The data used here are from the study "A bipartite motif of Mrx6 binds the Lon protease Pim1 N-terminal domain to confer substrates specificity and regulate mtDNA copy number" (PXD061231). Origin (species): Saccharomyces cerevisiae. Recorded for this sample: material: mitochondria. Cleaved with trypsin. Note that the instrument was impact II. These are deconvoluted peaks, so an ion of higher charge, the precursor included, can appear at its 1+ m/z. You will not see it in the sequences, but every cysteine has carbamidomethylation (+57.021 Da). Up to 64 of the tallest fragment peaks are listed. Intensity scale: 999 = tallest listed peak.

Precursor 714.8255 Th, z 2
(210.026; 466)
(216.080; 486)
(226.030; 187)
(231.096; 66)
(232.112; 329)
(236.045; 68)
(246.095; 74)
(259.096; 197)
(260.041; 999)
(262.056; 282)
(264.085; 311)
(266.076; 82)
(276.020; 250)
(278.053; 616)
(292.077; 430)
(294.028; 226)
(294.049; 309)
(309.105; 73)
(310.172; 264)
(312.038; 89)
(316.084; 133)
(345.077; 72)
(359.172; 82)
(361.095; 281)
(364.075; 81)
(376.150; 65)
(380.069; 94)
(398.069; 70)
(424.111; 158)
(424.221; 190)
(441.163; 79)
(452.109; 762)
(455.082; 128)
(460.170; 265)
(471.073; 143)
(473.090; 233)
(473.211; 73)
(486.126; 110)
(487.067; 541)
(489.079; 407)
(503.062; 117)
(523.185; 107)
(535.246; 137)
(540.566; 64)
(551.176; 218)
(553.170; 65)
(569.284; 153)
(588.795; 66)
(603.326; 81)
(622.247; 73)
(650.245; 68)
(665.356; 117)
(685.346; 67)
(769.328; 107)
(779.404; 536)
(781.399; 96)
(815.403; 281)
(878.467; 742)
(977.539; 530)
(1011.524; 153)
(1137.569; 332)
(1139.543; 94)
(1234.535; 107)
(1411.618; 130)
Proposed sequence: CMCVVNLQNYK
Posterior probability: 99%
Theoretical neutral mass: 1427.6360 Da
Mass error: +0.3 ppm
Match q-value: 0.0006
Neutral mass: 1427.636 Da
Residues whose order the peaks leave open: C1-M2, L7-Q8, Y10-K11
Assignments:
- 310.17: y2
- 424.22: y3
- 665.36: y5
- 779.40: y6
- 878.47: y7
- 977.54: y8
- 1137.57: y9
- 569.28: y9(2+)
- 292.08: b2
- 452.11: b3
- 551.18: b4
- 650.25: b5
- 535.25: y4-NH3
- 264.09: a2
- 424.11: a3
- 622.25: a5
- 359.17: int(CVV)